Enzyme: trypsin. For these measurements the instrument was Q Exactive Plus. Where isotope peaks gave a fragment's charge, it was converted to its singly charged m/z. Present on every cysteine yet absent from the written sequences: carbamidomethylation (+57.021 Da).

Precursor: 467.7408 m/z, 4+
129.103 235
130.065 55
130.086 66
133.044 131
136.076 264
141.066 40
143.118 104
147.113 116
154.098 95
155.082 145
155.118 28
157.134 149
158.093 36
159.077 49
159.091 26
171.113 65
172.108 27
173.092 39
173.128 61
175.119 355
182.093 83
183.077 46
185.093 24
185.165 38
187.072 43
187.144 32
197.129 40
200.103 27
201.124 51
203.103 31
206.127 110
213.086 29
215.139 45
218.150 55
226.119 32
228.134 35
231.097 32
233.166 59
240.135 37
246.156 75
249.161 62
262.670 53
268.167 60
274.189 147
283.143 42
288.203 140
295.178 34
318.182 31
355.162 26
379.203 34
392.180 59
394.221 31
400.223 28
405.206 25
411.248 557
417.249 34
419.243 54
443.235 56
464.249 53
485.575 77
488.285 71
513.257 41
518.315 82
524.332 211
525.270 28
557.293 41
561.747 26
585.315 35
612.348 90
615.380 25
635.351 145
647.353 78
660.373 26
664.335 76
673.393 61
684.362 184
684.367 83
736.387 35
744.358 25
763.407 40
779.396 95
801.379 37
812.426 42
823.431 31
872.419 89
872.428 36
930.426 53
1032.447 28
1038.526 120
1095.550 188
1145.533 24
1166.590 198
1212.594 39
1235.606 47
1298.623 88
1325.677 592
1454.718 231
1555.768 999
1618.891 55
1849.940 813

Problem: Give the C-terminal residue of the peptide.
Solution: Arginine, R.

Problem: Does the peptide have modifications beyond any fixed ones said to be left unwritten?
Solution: No modifications to list.

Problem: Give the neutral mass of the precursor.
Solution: That works out to 1866.934 Da: (m/z − 1.00728) × 4.

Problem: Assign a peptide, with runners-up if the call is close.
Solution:
#1 QAITELREDGACIHVR, probability 99%

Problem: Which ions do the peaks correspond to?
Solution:
175.12  y(1)+
274.19  y(2)+
411.25  y(3)+
206.13  y(3)++
524.33  y(4)+
262.67  y(4)++
684.36  y(5)+
812.43  y(7)+
1212.59  y(10)+
1325.68  y(11)+
1454.72  y(12)+
485.58  y(12)+++
1555.77  y(13)+
200.10  b(2)+
158.09  y(1)-NH3+
394.22  y(3)-NH3+
182.09  b(2)-H2O+
183.08  b(2)-NH3+
295.18  b(3)-H2O+
525.27  b(5)-H2O+
1038.53  b(9)-H2O+
1095.55  b(10)-H2O+
1166.59  b(11)-H2O+
172.11  a(2)+
187.14  IT-CO internal
197.13  IT-H2O internal
203.10  TE-CO internal
213.09  TE-H2O internal
215.14  IT internal
231.10  TE internal
133.04  imm(C(cam))

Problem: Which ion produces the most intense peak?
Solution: m/z 1555.768 corresponds to y(13)+, i.e. the last 13 residues (TELREDGACIHVR), charge 1+.

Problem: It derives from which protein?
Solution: Probable lipid kinase YegS-like (yegS, A0A7H8UEZ8), residues 23 to 38.